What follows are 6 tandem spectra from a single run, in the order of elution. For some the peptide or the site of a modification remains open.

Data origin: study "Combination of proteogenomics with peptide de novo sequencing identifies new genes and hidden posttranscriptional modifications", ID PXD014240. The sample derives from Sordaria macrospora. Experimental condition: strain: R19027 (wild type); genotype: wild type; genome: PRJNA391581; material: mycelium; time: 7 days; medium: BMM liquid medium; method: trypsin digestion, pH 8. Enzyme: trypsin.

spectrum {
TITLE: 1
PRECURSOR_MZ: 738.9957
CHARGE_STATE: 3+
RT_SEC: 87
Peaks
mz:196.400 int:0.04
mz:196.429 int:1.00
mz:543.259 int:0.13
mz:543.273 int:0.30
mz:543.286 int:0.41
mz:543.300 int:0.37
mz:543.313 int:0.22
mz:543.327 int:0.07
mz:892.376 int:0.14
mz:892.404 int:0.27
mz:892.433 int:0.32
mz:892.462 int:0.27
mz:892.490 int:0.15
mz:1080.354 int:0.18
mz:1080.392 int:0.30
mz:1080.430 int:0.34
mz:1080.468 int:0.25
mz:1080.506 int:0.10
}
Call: IRSGEPHDDKGDM[Oxidation]NDEEVR
P(correct): 0.60
Also possible: another sequence or form (0.40)
Peaks accounted for: 543.286 is b5; 892.376 is y15-H2O 2+; 892.433 is b8; 1080.430 is y9

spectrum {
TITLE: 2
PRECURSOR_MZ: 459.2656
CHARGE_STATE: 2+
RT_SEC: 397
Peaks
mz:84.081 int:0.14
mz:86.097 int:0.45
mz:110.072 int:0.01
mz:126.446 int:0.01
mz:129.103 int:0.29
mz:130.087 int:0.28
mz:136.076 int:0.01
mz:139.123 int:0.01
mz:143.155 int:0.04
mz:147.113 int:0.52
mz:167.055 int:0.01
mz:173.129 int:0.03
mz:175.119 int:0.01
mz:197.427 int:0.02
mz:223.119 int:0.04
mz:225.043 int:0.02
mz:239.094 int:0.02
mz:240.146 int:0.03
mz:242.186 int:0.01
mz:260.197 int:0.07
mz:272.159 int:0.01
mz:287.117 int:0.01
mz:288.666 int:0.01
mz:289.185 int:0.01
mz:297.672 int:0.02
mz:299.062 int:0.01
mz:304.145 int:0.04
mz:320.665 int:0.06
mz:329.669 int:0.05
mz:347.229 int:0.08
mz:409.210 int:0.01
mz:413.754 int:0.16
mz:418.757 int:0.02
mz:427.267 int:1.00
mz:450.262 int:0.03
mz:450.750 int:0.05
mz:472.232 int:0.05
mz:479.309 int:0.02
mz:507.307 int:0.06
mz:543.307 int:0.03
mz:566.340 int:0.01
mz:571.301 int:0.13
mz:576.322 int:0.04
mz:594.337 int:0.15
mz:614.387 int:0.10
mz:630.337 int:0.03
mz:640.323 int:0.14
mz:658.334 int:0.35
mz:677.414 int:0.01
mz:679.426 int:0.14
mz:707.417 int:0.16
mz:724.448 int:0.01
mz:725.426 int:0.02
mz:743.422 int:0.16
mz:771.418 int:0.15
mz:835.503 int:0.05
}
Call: M[Oxidation]RPAVSIK
P(correct): 0.99
Also possible: none in contention
Peaks accounted for: 84.081 is imm. K-NH3; 86.097 is imm. L/I; 129.103 is y1-H2O; 130.087 is y1-NH3; 147.113 is y1; 240.146 is b2-CH4SO; 242.186 is y2-H2O; 260.197 is y2; 287.117 is b2-NH3; 304.145 is b2; 320.665 is b6-H2O 2+; 329.669 is b6 2+; 347.229 is y3; 427.267 is p-CH4SO 2+; 450.262 is p-H2O 2+; 450.750 is p-NH3 2+; 472.232 is b4; 507.307 is b5-CH4SO; 543.307 is a5; 571.301 is b5; 594.337 is b6-CH4SO; 614.387 is y6; 630.337 is a6; 640.323 is b6-H2O; 658.334 is b6; 707.417 is b7-CH4SO; 743.422 is a7; 771.418 is b7

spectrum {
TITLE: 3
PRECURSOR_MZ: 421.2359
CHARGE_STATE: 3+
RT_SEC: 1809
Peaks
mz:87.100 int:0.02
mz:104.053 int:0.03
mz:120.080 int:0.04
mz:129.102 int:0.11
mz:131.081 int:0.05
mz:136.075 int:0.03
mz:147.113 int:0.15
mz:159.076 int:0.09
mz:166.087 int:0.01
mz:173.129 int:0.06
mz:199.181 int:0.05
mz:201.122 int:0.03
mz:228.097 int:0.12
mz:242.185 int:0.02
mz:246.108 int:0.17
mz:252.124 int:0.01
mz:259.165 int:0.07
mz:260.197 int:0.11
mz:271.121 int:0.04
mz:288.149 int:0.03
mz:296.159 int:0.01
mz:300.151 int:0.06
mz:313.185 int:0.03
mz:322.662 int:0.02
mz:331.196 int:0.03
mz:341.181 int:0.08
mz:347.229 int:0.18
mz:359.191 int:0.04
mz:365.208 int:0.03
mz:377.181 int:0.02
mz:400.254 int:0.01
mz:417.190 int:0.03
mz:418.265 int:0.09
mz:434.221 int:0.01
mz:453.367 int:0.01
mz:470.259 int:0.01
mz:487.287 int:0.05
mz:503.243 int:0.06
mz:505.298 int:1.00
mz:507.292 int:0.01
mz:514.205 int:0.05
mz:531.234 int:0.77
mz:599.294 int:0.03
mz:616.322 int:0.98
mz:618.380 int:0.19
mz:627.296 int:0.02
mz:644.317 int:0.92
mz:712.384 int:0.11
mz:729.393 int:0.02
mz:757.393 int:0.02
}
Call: MRENLISASLK
P(correct): 0.99
Also possible: none in contention
Peaks accounted for: 104.053 is imm. M; 129.102 is y1-H2O; 131.081 is internal SA-CO; 147.113 is y1; 159.076 is internal SA; 201.122 is y4-NH3 2+; 228.097 is internal SAS-H2O; 242.185 is y2-H2O; 246.108 is internal SAS; 260.197 is y2; 271.121 is b2-NH3; 288.149 is b2; 322.662 is b5 2+; 347.229 is y3; 359.191 is internal ISAS; 400.254 is y4-H2O; 417.190 is b3; 418.265 is y4; 470.259 is internal ENLI; 487.287 is y5-H2O; 505.298 is y5; 514.205 is b4-NH3; 531.234 is b4; 616.322 is a5; 618.380 is y6; 627.296 is b5-NH3; 644.317 is b5

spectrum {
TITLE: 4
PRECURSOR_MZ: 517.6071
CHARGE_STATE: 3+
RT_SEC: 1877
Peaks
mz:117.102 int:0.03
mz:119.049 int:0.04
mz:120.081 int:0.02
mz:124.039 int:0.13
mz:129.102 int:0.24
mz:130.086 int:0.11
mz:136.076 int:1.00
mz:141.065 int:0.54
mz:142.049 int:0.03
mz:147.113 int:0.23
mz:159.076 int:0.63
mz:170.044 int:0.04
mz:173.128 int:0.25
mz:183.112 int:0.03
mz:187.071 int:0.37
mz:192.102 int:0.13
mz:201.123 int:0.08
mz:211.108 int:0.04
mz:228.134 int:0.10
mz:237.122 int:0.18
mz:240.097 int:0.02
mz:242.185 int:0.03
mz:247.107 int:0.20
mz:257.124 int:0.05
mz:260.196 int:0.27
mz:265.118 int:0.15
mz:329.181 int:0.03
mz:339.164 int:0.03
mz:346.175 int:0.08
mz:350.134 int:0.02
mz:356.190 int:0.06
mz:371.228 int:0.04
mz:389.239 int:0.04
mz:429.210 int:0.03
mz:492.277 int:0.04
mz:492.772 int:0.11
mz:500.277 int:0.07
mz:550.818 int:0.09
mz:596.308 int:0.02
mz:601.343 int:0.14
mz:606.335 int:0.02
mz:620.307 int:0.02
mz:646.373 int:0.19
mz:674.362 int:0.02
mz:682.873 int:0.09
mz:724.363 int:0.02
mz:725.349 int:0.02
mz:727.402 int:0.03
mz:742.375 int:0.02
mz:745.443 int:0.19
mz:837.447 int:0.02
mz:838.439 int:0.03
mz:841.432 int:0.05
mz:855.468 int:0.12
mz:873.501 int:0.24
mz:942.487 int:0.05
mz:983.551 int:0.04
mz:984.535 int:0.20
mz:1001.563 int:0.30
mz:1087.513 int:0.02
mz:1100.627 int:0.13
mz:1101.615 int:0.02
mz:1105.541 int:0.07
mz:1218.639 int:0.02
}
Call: GEYTVQQVKEELK
P(correct): 0.99
Also possible: none in contention
Peaks accounted for: 129.102 is y1-H2O; 130.086 is y1-NH3; 136.076 is imm. Y; 147.113 is y1; 159.076 is a2; 173.128 is internal TV-CO; 183.112 is internal TV-H2O; 187.071 is b2; 201.123 is internal TV; 228.134 is internal VQ; 237.122 is internal YT-CO; 242.185 is y2-H2O; 247.107 is internal YT-H2O; 257.124 is internal QQ; 260.196 is y2; 265.118 is internal YT; 329.181 is internal TVQ; 350.134 is b3; 356.190 is internal VQQ; 371.228 is y3-H2O; 389.239 is y3; 492.277 is y8-H2O 2+; 492.772 is y8-NH3 2+; 550.818 is y9 2+; 601.343 is y10 2+; 646.373 is y5; 674.362 is y11-NH3 2+; 682.873 is y11 2+; 745.443 is y6; 873.501 is y7; 983.551 is y8-H2O; 984.535 is y8-NH3; 1001.563 is y8; 1100.627 is y9

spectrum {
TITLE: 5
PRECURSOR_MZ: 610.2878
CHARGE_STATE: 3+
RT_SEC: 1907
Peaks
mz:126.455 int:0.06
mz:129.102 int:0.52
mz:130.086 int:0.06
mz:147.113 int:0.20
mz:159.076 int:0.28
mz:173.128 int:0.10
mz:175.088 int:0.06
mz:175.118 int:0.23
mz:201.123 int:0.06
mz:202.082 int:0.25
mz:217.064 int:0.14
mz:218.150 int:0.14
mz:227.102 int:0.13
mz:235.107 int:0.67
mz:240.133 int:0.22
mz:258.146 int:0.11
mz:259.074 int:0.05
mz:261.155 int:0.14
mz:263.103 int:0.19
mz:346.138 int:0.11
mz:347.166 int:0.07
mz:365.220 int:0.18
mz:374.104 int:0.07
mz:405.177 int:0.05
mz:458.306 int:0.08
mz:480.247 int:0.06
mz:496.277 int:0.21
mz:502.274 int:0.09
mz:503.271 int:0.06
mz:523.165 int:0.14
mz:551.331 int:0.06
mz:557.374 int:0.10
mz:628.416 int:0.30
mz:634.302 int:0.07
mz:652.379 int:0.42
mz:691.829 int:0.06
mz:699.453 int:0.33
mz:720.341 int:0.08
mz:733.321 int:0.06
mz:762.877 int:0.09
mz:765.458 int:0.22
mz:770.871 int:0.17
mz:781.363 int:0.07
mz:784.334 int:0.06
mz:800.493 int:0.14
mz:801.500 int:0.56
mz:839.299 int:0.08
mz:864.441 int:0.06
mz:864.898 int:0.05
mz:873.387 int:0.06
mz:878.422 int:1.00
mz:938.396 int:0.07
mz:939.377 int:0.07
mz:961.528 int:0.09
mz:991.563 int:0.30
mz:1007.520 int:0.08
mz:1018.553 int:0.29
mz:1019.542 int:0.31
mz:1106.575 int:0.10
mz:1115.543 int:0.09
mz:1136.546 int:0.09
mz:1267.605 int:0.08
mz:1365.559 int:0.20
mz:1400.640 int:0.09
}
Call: TGMTGVM[Oxidation]EKPTAEDFAK
P(correct): 0.55
Also possible: TGM[Oxidation]TGVMEKPTAEDFAK (0.30)
Peaks accounted for (first sequence): 129.102 is y1-H2O; 130.086 is y1-NH3; 147.113 is y1; 159.076 is b2; 201.123 is y2-NH3; 218.150 is y2; 365.220 is y3; 480.247 is y4; 781.363 is y7; 878.422 is y8; 1400.640 is b14-CH4SO
Likely co-fragmented peptide: NSGC[Carbamidomethyl]TAAVAVLR/2 at m/z 609.82, with 175.118 is y1; 202.082 is b2; 458.306 is y4; 557.374 is y5; 628.416 is y6; 699.453 is y7; 800.493 is y8

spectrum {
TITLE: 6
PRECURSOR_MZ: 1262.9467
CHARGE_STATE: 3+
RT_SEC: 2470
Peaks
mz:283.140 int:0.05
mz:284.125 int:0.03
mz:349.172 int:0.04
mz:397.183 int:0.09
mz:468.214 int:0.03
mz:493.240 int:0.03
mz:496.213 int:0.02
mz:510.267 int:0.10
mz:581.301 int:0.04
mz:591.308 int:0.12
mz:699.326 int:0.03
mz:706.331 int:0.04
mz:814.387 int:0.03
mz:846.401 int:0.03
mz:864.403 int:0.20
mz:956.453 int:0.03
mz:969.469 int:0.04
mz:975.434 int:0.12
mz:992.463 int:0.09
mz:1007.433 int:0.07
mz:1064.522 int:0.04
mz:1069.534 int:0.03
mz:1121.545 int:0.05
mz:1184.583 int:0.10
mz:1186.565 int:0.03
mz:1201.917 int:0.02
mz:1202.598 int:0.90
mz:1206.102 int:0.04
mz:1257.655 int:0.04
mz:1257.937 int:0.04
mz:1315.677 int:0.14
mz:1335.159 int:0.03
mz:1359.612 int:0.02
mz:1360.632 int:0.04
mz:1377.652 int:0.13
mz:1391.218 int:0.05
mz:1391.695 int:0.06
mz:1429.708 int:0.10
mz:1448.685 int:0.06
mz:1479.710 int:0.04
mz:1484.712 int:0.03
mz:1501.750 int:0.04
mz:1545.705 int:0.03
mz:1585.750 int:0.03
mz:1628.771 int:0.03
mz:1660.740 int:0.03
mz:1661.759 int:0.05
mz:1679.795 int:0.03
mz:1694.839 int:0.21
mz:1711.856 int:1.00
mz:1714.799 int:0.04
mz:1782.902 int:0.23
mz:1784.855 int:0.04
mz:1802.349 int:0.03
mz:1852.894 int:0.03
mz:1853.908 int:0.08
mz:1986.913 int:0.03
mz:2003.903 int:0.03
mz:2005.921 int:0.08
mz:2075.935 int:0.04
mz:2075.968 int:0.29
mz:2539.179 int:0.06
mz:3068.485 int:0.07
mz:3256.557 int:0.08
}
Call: GQGTSTSTTADLKEPADTTAAAPNANLPIQGTDNKDSK
P(correct): 0.90
Also possible: none in contention
Peaks accounted for: 283.140 is internal APN; 284.125 is internal PAD; 349.172 is y3; 397.183 is internal PNAN; 510.267 is internal PNANL; 591.308 is y5; 706.331 is y6; 846.401 is y8-H2O; 864.403 is y8; 975.434 is y9-NH3; 992.463 is y9; 1007.433 is b11; 1121.545 is y22 2+; 1184.583 is y11-H2O; 1202.598 is y11; 1315.677 is y12; 1359.612 is b14-H2O; 1360.632 is b14-NH3; 1377.652 is b14; 1429.708 is y13; 1660.740 is b17; 1694.839 is y16-NH3; 1711.856 is y16; 1782.902 is y17; 1853.908 is y18; 1986.913 is b21-H2O; 2075.968 is b22; 2539.179 is y25